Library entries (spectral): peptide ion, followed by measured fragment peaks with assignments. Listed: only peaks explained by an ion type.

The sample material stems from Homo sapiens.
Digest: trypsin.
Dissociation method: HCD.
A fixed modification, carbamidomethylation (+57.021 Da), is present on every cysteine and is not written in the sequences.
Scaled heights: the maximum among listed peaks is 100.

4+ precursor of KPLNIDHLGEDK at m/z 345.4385
102.055: 14 = E immonium
110.071: 77 = H immonium
129.102: 100 = y1-H2O
130.086: 52 = y1-NH3
147.113: 68 = y1
187.086: 32 = y3-H2O^2
208.144: 7 = b2-H2O
209.128: 54 = b2-NH3
223.155: 7 = internal HL-CO
225.098: 12 = internal DH-CO
226.154: 97 = b2
244.129: 7 = y2-H2O
251.150: 16 = internal HL
253.093: 57 = internal DH
262.139: 57 = y2
321.228: 24 = b3-H2O
322.212: 9 = b3-NH3
325.186: 9 = internal PLN
339.238: 28 = b3
349.676: 24 = y6^2
366.176: 20 = internal IDH
373.171: 8 = y3-H2O
398.184: 17 = y7-H2O^2
407.190: 46 = y7^2
436.254: 32 = b4-NH3
448.203: 38 = y4
453.281: 16 = b4
463.732: 9 = y8^2
512.240: 15 = y9-NH3^2
561.287: 35 = y5
698.346: 11 = y6
813.374: 7 = y7
Assignment confidence: very strong